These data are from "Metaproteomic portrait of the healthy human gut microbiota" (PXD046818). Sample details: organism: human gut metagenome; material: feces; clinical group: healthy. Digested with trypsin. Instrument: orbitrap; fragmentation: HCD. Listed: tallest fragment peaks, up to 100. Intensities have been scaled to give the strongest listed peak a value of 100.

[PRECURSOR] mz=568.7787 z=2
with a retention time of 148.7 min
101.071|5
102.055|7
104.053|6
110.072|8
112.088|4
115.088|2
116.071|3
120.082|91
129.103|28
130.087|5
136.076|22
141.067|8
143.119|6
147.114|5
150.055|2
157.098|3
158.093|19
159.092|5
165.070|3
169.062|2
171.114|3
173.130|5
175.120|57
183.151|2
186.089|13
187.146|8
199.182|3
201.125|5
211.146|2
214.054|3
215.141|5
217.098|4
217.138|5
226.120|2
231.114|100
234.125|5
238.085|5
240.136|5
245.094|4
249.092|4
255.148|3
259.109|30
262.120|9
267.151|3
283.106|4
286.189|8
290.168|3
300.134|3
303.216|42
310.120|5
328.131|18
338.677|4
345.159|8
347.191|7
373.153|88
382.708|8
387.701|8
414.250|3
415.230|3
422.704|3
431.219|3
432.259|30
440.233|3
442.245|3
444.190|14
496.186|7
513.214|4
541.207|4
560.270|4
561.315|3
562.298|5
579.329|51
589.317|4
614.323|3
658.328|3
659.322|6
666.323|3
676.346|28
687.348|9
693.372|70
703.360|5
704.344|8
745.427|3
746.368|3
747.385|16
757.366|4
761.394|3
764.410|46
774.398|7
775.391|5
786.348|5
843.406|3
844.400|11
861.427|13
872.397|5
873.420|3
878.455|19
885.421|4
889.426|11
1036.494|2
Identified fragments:
y1 175.120
y2 303.216
y3 432.259
y4 579.329
y4 2+ 290.168
y5 693.372
y5 2+ 347.191
y6 764.410
y6 2+ 382.708
y7 878.455
b2 259.109
b3 373.153
b4 444.190
y1-NH3 158.093
y2-NH3 286.189
y3-H2O 414.250
y3-NH3 415.230
y4-H2O 561.315
y4-NH3 562.298
y5-NH3 676.346
y5-NH3 2+ 338.677
y6-NH3 747.385
y7-NH3 861.427
y7-NH3 2+ 431.219
b5-NH3 541.207
a2 231.114
a3 345.159
precursor-NH3 2+ 560.270
NA internal 186.089
FN-CO internal 234.125
FN internal 262.120
NAN internal 300.134
imm Q 101.071
imm E 102.055
imm R-NH3 112.088
imm F 120.082
Hits:
#1 (pyro)-QFNANFEKR [0.99]
Mods: cyclisation to pyroglutamate on the N-terminus
Precursor error: +1.6 ppm
Explained intensity: 70%
Cleavages seen: 7 of 8
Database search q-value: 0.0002
Neutral mass: 1135.543 Da
Order not shown by the fragments: Q1-F2